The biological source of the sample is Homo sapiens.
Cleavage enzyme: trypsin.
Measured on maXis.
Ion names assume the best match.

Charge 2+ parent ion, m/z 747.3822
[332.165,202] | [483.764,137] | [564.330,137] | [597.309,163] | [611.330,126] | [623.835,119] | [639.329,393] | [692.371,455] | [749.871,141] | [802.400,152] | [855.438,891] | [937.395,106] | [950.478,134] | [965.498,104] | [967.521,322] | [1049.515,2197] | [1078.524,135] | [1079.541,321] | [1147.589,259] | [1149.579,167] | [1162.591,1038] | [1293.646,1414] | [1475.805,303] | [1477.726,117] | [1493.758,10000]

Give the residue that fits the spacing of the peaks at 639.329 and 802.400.
A residue mass of 163.063, that of tyrosine (Y), matches the observed gap of 163.071.

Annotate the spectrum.
y5	692.371
y6	855.438
y7	1049.515
y8	1162.591
y9	1293.646
b3	332.165
b5	639.329
b6	802.400
b8	1078.524
parent	1493.758

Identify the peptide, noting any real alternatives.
{"SLMLH(+57.02)YEFLQR": 0.90}

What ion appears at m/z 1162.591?
m/z 1162.591 corresponds to y8, i.e. the last 8 residues (LHYEFLQR), charge 1+.

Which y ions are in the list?
y5, y6, y7, y8 and y9.

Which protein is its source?
Complement component C8 beta chain (C8B, P07358), residues 310 to 320.